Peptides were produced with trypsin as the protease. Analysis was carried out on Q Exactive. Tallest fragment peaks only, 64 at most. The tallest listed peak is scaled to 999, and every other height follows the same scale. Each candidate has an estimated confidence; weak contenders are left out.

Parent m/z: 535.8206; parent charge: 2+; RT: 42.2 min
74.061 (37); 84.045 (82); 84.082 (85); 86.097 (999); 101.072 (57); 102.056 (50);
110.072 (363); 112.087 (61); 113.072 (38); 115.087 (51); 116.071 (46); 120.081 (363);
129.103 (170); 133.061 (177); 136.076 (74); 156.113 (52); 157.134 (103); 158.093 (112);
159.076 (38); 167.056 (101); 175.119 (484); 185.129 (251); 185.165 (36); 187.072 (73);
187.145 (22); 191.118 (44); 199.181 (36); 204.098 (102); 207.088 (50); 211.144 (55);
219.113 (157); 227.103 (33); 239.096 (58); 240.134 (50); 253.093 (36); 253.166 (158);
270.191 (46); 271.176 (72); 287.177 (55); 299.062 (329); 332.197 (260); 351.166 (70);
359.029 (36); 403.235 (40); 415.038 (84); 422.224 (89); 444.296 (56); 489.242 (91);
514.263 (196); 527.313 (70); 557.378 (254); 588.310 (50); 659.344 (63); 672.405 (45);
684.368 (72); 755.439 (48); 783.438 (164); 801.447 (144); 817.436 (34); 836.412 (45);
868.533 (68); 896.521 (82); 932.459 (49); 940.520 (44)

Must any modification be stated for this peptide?
No modification to report.

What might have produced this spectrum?
LREDLGVLR [almost certain]

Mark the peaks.
immonium E-H2O: 84.045
immonium L/I: 86.097
immonium E: 102.056
immonium R-NH3: 112.087
y1-NH3: 158.093
y1: 175.119
b2-NH3: 253.166
b2: 270.191
y2-NH3: 271.176
y4: 444.296
b4: 514.263
prec-NH3^2+: 527.313
y5: 557.378
y6: 672.405
b6: 684.368
a7: 755.439
b7: 783.438
y7: 801.447
a8: 868.533
b8: 896.521
y8-NH3: 940.520

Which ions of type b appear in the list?
b2, b4, b6, b7 and b8.

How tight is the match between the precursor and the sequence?
Referenced to the computed m/z of 535.8195, the error is +2.1 ppm.

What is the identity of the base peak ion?
The peak at m/z 86.097 is assigned to immonium L/I, which represents the immonium ion of leucine or isoleucine.